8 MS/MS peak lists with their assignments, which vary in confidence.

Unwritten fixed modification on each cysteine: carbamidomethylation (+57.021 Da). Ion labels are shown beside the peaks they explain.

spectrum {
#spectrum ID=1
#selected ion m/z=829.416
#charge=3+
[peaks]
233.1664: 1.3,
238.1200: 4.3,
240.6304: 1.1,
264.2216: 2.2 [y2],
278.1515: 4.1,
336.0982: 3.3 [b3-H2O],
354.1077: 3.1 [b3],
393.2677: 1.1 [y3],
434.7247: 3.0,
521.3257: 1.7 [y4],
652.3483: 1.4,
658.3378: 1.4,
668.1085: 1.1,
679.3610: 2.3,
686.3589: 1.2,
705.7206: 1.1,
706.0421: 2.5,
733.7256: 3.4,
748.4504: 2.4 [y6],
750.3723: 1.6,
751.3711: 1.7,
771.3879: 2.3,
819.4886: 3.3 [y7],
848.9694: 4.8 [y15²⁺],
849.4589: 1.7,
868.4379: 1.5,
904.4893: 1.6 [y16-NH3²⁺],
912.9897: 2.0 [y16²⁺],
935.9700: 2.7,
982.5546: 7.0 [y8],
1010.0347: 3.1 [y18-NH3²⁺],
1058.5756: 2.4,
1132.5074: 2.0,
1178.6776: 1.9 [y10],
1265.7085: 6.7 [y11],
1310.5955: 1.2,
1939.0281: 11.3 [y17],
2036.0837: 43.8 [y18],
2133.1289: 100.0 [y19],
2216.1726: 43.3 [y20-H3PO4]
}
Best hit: ATT[+79.9663]PPNQGR[+6.0201]PDSPVYANLQELK[+4.0251]
Assignment confidence: 60%
Lower-ranked matches: AT[+79.9663]TPPNQGR[+6.0201]PDSPVYANLQELK[+4.0251] [40%]
The site of the modification is ambiguous.

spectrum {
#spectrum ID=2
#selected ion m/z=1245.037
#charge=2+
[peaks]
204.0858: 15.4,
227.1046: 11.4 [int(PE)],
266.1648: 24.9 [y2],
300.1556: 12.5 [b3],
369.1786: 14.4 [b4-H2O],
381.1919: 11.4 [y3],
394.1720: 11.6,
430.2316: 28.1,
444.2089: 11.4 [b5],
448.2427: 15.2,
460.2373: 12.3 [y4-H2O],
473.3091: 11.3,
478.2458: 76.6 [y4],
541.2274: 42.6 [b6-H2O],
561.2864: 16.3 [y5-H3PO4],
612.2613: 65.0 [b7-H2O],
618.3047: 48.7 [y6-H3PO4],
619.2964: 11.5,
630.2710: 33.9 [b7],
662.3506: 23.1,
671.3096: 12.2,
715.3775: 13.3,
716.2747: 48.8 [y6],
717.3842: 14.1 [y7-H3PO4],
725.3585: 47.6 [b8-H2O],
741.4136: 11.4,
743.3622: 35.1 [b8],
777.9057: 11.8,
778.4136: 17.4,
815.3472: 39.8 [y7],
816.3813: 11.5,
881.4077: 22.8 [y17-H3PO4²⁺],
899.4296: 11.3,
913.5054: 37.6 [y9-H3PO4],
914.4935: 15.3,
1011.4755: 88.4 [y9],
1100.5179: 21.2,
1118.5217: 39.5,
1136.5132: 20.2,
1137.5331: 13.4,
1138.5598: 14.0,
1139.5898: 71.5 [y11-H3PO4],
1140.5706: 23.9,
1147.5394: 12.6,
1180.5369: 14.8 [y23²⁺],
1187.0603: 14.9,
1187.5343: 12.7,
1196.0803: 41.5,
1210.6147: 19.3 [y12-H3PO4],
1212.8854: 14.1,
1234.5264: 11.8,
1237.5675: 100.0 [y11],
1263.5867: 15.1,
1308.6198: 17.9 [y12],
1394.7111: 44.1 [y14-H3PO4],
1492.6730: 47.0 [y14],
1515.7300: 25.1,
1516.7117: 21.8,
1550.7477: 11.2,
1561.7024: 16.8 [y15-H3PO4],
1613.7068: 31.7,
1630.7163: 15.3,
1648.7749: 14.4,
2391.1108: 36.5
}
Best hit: EGLSGDALSS[+79.9663]PSAPEPVVGT[+79.9663]PDDK[+4.0251]
Assignment confidence: 95%

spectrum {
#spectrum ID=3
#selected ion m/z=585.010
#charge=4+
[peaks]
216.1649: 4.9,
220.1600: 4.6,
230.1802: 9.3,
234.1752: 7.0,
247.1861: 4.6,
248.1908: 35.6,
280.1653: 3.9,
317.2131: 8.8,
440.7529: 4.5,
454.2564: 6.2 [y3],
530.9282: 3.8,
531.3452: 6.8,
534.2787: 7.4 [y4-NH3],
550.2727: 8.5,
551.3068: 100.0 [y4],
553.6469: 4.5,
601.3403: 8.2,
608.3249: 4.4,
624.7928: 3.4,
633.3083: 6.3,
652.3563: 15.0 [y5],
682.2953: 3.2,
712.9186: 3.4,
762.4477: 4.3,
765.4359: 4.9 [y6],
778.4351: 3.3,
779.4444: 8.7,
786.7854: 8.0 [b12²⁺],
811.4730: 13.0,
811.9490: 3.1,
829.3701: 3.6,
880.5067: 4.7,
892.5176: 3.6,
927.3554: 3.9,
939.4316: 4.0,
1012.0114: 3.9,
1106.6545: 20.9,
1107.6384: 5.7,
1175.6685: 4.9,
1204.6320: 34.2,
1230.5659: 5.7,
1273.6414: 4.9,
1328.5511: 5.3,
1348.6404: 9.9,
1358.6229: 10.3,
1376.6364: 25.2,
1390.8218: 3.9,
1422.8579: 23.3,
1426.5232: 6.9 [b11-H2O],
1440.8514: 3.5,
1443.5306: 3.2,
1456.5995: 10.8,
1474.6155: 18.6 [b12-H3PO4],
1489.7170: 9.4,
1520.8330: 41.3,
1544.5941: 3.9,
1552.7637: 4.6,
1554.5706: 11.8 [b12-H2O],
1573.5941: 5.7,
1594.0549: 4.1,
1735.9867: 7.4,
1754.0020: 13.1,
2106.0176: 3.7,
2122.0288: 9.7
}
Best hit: S[+79.9663]R[+6.0201]DSS[+79.9663]HER[+6.0201]TESQLTPCIR[+6.0201]
Assignment confidence: 10%
Lower-ranked matches: S[+79.9663]R[+6.0201]DS[+79.9663]SHER[+6.0201]TESQLTPCIR[+6.0201] [10%]; S[+79.9663]R[+6.0201]DSSHER[+6.0201]TES[+79.9663]QLTPCIR[+6.0201] [10%]; S[+79.9663]R[+6.0201]DSSHER[+6.0201]T[+79.9663]ESQLTPCIR[+6.0201] [10%]
The site of the modification is ambiguous.

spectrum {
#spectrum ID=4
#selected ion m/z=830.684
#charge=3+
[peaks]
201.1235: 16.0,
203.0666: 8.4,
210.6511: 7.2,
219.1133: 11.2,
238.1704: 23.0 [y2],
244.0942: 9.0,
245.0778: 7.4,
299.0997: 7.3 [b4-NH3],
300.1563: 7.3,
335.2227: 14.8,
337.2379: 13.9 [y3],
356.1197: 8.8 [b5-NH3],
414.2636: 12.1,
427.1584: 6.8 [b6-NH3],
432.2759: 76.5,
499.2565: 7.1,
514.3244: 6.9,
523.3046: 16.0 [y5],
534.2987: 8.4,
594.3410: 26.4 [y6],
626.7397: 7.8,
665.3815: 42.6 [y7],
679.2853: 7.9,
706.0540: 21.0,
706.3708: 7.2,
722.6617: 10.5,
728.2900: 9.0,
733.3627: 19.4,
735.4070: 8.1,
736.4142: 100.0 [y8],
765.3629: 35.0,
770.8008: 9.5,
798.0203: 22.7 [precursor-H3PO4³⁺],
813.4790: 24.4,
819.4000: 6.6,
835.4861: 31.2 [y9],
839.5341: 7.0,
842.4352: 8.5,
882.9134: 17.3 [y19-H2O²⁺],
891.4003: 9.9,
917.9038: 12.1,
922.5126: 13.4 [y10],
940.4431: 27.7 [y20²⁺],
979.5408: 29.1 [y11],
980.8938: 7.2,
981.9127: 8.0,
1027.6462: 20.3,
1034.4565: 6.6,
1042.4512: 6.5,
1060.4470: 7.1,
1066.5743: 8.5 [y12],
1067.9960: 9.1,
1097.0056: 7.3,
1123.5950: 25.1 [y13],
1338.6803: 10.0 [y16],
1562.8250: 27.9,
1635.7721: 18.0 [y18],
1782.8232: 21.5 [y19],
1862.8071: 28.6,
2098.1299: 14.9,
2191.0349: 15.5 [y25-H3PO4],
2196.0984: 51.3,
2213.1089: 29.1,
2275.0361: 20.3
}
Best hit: SNGGGAS[+79.9663]PFHCGGTGSGSVAAAGEVSK[+4.0251]
Assignment confidence: 85%

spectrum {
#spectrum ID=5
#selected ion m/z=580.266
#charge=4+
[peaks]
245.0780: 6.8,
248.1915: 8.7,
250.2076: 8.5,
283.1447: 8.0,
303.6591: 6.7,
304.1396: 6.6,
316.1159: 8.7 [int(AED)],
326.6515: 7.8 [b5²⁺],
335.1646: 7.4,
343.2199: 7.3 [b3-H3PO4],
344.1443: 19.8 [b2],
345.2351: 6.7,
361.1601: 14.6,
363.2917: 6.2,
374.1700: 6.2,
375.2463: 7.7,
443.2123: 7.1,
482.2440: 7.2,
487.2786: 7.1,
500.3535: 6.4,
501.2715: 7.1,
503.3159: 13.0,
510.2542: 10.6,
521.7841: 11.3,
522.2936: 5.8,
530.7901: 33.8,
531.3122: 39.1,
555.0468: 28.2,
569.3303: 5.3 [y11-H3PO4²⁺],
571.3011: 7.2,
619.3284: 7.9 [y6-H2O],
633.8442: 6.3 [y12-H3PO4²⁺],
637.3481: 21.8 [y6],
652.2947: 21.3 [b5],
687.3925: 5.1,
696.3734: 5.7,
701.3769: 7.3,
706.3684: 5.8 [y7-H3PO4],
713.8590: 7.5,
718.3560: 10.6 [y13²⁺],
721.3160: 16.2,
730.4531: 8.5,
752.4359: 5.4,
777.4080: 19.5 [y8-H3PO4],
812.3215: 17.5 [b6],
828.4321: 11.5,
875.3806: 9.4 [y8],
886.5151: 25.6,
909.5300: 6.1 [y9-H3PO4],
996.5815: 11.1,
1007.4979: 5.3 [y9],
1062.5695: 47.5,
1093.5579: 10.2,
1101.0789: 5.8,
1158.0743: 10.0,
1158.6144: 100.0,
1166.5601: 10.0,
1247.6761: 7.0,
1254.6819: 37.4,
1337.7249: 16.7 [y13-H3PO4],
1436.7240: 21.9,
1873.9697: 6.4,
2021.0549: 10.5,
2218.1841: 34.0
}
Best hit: R[+6.0201]T[+79.9663]PPNCAAEDIK[+4.0251]AS[+79.9663]PSSTNK[+4.0251]
Assignment confidence: 98%

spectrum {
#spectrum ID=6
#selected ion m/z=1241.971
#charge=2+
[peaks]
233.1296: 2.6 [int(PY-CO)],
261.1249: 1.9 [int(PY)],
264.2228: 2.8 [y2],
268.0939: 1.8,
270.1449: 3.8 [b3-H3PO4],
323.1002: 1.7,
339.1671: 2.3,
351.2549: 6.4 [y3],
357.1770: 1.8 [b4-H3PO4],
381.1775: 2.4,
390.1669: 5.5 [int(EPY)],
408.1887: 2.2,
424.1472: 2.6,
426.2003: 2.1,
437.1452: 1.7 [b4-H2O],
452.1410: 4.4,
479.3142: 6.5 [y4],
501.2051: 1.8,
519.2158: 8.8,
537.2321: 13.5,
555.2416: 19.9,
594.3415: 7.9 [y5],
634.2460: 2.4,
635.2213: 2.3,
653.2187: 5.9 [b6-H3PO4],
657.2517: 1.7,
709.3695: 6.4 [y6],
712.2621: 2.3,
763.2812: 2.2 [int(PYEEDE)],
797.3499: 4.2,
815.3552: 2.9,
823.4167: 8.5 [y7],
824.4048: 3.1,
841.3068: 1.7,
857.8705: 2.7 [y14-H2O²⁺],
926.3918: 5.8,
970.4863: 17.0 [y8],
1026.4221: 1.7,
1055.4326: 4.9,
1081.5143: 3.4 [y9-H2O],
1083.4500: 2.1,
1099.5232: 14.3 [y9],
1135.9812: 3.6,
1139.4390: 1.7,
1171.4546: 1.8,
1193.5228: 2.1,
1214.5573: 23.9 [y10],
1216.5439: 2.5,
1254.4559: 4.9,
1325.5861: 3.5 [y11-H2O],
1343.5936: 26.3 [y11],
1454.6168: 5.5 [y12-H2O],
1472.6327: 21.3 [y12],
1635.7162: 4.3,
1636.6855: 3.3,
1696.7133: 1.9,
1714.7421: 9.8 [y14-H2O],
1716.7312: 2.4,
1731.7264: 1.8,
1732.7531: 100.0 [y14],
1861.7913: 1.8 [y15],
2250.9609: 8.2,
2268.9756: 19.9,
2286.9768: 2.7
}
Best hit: LS[+79.9663]SSS[+79.9663]EPYEEDEFNDDQSIK[+4.0251]
Assignment confidence: 30%
Lower-ranked matches: LSS[+79.9663]S[+79.9663]SEPYEEDEFNDDQSIK[+4.0251] [20%]; LS[+79.9663]SS[+79.9663]SEPYEEDEFNDDQSIK[+4.0251] [20%]; LSS[+79.9663]SS[+79.9663]EPYEEDEFNDDQSIK[+4.0251] [15%]
The site of the modification is ambiguous.

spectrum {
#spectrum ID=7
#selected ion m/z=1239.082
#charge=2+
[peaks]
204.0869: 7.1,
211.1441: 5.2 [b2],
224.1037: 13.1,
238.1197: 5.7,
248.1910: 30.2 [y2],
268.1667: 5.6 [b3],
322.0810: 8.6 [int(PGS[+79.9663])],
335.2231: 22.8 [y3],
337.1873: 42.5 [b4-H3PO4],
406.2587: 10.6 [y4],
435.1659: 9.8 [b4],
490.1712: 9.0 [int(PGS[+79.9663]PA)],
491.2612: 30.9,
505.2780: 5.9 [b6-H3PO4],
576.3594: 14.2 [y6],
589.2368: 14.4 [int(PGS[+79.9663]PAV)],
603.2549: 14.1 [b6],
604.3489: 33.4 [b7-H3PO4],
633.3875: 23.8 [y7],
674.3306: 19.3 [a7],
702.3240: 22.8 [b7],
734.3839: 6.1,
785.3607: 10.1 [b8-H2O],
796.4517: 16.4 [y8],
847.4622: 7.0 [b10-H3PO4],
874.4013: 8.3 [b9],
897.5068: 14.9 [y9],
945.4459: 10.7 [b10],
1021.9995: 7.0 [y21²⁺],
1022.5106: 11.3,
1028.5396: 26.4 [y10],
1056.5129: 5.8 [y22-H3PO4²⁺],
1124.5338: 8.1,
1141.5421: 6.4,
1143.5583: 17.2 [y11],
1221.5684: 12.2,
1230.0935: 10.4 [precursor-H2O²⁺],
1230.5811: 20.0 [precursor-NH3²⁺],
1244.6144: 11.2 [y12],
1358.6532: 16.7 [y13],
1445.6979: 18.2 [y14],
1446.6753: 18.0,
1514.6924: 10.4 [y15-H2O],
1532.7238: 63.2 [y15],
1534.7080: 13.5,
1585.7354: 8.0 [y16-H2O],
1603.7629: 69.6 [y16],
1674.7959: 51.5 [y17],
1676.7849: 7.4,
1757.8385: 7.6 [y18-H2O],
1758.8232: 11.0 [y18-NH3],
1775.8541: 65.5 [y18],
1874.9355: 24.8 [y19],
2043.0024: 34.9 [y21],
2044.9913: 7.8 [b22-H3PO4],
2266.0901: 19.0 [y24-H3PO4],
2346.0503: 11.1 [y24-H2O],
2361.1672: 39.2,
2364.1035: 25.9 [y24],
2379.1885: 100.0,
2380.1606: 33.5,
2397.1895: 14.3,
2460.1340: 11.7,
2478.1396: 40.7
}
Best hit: IPGS[+79.9663]PAVTAASSNTDMTYGGLASPK[+4.0251]
Assignment confidence: 99%

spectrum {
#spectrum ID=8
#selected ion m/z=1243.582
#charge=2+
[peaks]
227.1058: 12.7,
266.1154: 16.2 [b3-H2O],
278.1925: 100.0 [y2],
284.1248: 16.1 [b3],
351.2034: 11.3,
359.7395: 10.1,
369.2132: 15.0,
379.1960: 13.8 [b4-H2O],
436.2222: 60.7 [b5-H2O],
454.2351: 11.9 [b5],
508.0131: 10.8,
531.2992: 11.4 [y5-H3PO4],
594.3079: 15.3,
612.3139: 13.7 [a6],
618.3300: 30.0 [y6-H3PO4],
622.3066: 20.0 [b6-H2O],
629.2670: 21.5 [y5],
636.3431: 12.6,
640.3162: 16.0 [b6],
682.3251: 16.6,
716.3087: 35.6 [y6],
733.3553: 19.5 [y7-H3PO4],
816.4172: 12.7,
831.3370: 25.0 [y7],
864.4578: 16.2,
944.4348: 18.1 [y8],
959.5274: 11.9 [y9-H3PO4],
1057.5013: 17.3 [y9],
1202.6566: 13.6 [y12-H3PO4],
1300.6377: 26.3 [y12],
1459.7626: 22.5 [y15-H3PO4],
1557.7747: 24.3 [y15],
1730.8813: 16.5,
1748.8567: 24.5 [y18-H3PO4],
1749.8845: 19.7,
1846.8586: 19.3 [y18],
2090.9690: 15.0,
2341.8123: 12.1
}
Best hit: EGPLGWSSDGSLGSVLLDSPSS[+79.9663]PR[+6.0201]
Assignment confidence: 85%

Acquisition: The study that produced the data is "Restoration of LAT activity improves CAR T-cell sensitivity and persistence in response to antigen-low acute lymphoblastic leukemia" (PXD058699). Taxon: Homo sapiens. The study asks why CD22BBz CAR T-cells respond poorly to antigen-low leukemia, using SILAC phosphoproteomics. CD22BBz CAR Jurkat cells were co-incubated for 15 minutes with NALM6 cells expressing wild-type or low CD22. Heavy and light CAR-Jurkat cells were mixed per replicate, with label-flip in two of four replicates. SDS/TCEP lysis, SP3 digestion with Lys-C/trypsin, TiO2 then Fe-NTA phosphopeptide enrichment, high-pH C18 fractionation into 12 concatenated fractions; SILAC (light/medium/heavy) analysed on Q Exactive HF-X. Protease: trypsin. The mass spectrometer was Q Exactive HF-X. Multiply charged fragments may be listed at their singly charged m/z, since the data were charge-deconvoluted.